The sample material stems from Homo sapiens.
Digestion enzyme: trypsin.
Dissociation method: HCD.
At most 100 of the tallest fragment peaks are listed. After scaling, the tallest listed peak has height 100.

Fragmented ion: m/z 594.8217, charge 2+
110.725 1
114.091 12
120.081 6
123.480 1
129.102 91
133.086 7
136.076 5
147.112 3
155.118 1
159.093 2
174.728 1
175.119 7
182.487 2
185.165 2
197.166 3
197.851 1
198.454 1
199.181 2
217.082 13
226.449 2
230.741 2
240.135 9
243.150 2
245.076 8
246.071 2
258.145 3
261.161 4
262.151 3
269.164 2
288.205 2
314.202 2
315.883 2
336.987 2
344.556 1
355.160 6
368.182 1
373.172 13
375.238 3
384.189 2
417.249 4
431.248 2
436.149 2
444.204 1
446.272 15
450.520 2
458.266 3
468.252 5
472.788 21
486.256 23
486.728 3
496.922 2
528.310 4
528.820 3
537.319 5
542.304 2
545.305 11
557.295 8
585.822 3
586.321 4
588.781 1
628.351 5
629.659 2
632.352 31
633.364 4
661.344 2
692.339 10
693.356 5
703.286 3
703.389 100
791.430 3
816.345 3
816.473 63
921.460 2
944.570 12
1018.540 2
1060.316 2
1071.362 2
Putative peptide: DEKIAWALSR
P(correct): 0.99
PTMs: none | Calculated monoisotopic mass: 1187.6299 Da | Precursor error: -0.9 ppm | Share of listed intensity explained: 58% | Bonds covered: 8 of 9 | Organism: Homo sapiens
Peak annotations:
imm W: 159.093
y1: 175.119
a2: 217.082
int(EK-H2O): 240.135
b2: 245.076
int(EK): 258.145
y2: 262.151
b3-H2O: 355.160
b3: 373.172
y3: 375.238
y4: 446.272
y8++: 472.788
b4: 486.256
y9-H2O++: 528.310
b5: 557.295
precursor-H2O++: 585.822
precursor-H2O++ 13C: 586.321
y5: 632.352
y6: 703.389
y7: 816.473
y8: 944.570